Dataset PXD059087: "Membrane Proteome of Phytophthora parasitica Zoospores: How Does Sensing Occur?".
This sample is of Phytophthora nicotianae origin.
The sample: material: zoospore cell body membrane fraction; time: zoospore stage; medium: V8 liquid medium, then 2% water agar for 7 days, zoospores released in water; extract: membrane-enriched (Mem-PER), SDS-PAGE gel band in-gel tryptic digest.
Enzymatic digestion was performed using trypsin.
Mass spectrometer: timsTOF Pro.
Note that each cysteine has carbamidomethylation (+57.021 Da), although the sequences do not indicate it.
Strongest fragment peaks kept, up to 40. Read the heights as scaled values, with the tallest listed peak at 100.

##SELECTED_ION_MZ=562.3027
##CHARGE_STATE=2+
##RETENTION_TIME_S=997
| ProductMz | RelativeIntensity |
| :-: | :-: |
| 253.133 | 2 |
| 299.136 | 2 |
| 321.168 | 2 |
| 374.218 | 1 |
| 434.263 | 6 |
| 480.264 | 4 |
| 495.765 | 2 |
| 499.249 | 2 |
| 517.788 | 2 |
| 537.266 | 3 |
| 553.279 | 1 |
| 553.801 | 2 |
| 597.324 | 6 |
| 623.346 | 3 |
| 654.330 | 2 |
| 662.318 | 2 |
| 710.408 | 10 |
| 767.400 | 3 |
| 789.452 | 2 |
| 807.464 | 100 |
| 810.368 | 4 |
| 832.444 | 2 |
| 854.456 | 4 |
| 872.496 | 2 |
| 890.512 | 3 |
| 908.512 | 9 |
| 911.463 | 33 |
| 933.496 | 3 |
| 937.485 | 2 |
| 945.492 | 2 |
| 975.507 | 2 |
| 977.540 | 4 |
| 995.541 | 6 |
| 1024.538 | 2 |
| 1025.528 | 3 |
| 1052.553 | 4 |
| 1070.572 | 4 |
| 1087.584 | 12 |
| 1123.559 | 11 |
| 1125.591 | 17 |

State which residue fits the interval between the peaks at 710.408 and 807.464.
The difference is 97.056, which corresponds to proline (P), residue mass 97.053.

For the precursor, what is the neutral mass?
The neutral mass is 1122.591 Da, from (m/z − 1.00728) × 2.

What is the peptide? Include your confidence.
AGSTPLYLSSK, probability 99%

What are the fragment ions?
434.263 -> y4 | 597.324 -> y5 | 710.408 -> y6 | 807.464 -> y7 | 908.512 -> y8 | 995.541 -> y9 | 1052.553 -> y10 | 789.452 -> y7-H2O | 890.512 -> y8-H2O | 977.540 -> y9-H2O | 517.788 -> y10-H2O++ | 299.136 -> b4-H2O | 553.801 -> precursor-NH3++

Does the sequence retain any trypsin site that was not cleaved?
None.

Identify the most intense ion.
That's y7 at m/z 807.464, in other words the last 7 residues (PLYLSSK), charge 1+.

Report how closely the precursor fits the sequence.
Expected m/z 562.3033; deviation -1.1 ppm.

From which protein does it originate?
Uncharacterized protein (AM587_10004340, A0A0W8CW84), residues 1164 to 1174; number of other genes with the same peptide: 2.